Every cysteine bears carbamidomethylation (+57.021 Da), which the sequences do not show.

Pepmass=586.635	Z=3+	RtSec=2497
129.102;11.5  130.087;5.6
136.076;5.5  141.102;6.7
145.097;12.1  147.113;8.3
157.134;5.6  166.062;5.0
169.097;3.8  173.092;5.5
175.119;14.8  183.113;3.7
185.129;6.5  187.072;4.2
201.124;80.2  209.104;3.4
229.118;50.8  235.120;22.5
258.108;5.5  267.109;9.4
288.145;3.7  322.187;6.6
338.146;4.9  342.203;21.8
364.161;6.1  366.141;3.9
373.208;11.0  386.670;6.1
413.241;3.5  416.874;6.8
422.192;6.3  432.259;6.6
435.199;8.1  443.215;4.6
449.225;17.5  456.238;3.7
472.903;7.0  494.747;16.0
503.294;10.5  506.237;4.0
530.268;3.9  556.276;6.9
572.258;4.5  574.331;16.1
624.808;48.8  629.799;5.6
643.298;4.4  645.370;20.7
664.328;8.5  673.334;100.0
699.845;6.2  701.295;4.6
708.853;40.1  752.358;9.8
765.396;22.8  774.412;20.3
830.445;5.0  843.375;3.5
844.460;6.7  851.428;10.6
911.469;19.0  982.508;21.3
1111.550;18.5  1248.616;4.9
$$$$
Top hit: DLIAPHEAHEAAASVAR [confident, 99%]
Formula: C75H120N24O25 | Theoretical neutral mass: 1756.8856 Da | Intensity explained: 75% | Bond coverage: 13 of 16 | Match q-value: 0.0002 | Protein match: 5-formyltetrahydrofolate cyclo-ligase (F7D13_02100, A0ABX6EE26) | Residues: 17-33 | Order not shown by the fragments: D1-L2, S14-A16
Matched peaks: {"AP-CO internal": 141.102, "IA-CO internal": 157.134, "AP internal": 169.097, "y1": 175.119, "IA internal": 185.129, "a2": 201.124, "AH internal": 209.104, "b2": 229.118, "PH internal": 235.120, "HE internal": 267.109, "HEA internal": 338.146, "b3": 342.203, "PHE internal": 364.161, "b4": 413.241, "y4": 432.259, "APHE internal": 435.199, "y9²⁺": 456.238, "y14³⁺": 472.903, "y5": 503.294, "y11²⁺": 556.276, "PHEAH internal": 572.258, "y6": 574.331, "y12²⁺": 624.808, "y7": 645.370, "y13-H2O²⁺": 664.328, "y13²⁺": 673.334, "y14-H2O²⁺": 699.845, "y14²⁺": 708.853, "y15²⁺": 765.396, "y8": 774.412, "y9": 911.469, "y10": 982.508, "y11": 1111.550, "y12": 1248.616}

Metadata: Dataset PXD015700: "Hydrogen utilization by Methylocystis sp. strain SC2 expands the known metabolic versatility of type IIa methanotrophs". The sample under study is from Methylocystis hydrogenophila. Experimental condition: strain: SC2; material: cells. Protease: trypsin. Spectrometer: Q Exactive.